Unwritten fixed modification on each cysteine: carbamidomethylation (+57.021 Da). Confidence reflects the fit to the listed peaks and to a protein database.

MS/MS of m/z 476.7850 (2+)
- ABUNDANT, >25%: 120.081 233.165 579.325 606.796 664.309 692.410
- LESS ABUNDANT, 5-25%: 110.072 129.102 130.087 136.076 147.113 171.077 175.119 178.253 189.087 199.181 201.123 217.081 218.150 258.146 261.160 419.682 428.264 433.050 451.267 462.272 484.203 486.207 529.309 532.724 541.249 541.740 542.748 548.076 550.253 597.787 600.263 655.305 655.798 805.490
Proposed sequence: FLLQYLR, very strong, 99%
Modifications: none
Precursor error: +1.3 ppm
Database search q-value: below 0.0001
Measured neutral mass: 951.555 Da
Fragment assignments:
175.119: y1 +R
451.267: y3 +YL
579.325: y4 +Q
692.410: y5 +L
805.490: y6 +L
261.160: b2 +FL
233.165: a2
120.081: F immonium
136.076: Y immonium

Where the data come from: The sample originates from Moorella thermoacetica ATCC 39073. Digestion of the proteins employed trypsin. The peptide ions were fragmented by HCD; the mass spectrometer was Orbitrap Fusion Lumos.